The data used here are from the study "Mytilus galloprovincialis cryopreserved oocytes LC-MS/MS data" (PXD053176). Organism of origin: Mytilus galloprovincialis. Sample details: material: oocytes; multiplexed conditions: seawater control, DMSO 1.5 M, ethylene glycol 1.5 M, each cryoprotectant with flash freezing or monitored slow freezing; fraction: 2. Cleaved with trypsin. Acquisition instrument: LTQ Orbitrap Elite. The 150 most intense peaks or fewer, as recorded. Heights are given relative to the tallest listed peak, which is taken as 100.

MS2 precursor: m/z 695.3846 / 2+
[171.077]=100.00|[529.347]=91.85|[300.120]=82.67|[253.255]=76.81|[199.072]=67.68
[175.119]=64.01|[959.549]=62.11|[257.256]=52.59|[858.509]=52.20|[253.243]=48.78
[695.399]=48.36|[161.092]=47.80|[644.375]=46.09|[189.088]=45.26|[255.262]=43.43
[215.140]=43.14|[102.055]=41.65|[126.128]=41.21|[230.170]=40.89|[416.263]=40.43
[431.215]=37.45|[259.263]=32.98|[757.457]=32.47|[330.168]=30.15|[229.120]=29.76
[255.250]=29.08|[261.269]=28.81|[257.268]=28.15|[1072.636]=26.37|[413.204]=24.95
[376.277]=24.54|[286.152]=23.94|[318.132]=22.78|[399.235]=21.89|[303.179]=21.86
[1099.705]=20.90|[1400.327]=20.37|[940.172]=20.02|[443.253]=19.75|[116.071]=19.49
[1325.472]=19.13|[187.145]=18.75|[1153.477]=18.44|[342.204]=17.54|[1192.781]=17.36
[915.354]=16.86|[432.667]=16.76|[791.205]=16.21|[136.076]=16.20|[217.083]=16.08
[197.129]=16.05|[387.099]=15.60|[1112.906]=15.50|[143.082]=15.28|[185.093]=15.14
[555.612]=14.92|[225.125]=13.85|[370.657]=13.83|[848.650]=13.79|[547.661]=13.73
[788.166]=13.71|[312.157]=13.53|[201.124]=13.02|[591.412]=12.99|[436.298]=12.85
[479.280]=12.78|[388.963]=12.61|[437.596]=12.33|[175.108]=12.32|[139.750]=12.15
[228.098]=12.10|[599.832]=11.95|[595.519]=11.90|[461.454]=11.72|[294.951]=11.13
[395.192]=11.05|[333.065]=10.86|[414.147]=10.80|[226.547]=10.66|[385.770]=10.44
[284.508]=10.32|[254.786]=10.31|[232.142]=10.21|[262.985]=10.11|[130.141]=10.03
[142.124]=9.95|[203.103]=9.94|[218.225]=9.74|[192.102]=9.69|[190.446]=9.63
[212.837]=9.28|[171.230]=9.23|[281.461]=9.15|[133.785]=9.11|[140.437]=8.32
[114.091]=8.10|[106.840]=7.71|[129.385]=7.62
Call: TSELTTLDILQR, firm, 99%
Modified residues: none | Formula: C59H104N16O22 | Monoisotopic mass: 1388.7511 Da | Precursor mass error: +2.5 ppm | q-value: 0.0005 | Observed mass: 1388.755 Da
Marked peaks:
102.055  imm E
126.128  tag reporter
130.141  tag reporter
161.092  a2
171.077  b2-18
175.119  y1
189.088  b2
286.152  y2-17
300.120  b3-18
303.179  y2
312.157  internal SEL-18
318.132  b3
330.168  internal SEL
342.204  internal LDI
399.235  y3-17
413.204  b4-18
416.263  y3
431.215  b4
443.253  internal TLDI
529.347  y4
644.375  y5
757.457  y6
858.509  y7
959.549  y8
1072.636  y9